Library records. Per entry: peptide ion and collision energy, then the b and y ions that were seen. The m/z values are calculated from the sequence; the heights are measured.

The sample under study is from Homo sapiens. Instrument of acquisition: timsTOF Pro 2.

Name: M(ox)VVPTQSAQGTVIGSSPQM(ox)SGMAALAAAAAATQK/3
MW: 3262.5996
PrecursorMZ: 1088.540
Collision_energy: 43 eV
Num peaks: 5
443.232 92 b4
802.442 100 y9
915.526 46 y10
986.563 64 y11
1074.543 8 y23 2+

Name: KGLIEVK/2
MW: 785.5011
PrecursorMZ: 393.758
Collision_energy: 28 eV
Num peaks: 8
246.181 100 y2
375.224 51 y3
412.292 59 b4
488.308 52 y4
541.334 27 b5
601.392 44 y5
640.403 53 b6
658.413 93 y6

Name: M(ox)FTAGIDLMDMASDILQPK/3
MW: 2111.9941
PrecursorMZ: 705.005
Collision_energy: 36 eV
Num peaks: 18
244.166 47 y2
295.111 85 b2
372.224 53 y3
467.196 54 b4
485.308 68 y4
524.217 59 b5
598.392 49 y5
637.301 100 b6
713.419 21 y6
752.328 79 b7
800.451 44 y7
865.412 99 b8
871.488 53 y8
996.453 15 b9
1002.529 43 y9
1111.480 56 b10
1117.556 43 y10
1248.596 29 y11

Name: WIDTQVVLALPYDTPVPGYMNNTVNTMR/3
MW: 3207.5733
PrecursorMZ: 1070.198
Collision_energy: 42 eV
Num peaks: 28
306.159 31 y2
516.245 20 b4
521.250 28 y4
620.318 28 y5
622.282 40 y10 2+
644.304 22 b5
699.319 78 y12 2+
721.366 25 y6
743.372 26 b6
797.379 16 y14 2+
835.409 3 y7
842.441 35 b7
847.903 54 y15 2+
949.452 22 y8
955.525 27 b8
986.948 18 y17 2+
1026.562 44 b9
1035.475 100 y18 2+
1080.492 16 y9
1092.017 19 y19 2+
1127.535 27 y20 2+
1139.646 47 b10
1184.077 26 y21 2+
1233.611 7 y22 2+
1243.556 37 y10
1397.630 18 y12
1399.762 16 b12
1593.751 22 y14

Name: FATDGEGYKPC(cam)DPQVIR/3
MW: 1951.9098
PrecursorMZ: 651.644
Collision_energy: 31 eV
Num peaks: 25
219.113 27 b2
306.695 24 y5 2+
320.160 15 b3
435.187 20 b4
492.750 42 y8 2+
515.330 23 y4
556.798 35 y9 2+
612.383 30 y5
621.251 13 b6
638.329 30 y10 2+
666.840 49 y11 2+
671.274 38 b12 2+
727.410 18 y6
731.361 19 y12 2+
759.872 100 y13 2+
817.386 26 y14 2+
833.364 20 b15 2+
841.336 28 b8
867.909 38 y15 2+
887.440 10 y7
903.428 32 y16 2+
969.431 17 b9
984.493 29 y8
1112.588 14 y9
1275.651 14 y10

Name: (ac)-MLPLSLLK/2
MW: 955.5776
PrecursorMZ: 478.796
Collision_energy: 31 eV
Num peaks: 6
373.281 100 y3
460.313 58 y4
573.397 39 y5
670.450 77 y6
783.534 37 y7
810.479 6 b7

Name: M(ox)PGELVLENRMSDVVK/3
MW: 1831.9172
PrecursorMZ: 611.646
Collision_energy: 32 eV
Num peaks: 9
302.117 80 b3
539.271 98 y9 2+
678.349 13 y6
756.396 100 b7
834.450 39 y7
843.913 57 b15 2+
885.439 73 b8
999.482 45 b9
1077.536 28 y9

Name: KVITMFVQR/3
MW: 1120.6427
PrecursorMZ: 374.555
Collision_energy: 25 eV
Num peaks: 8
303.178 22 y2
341.255 12 b3
402.246 28 y3
442.302 13 b4
549.314 100 y4
573.343 25 b5
680.355 21 y5
720.411 18 b6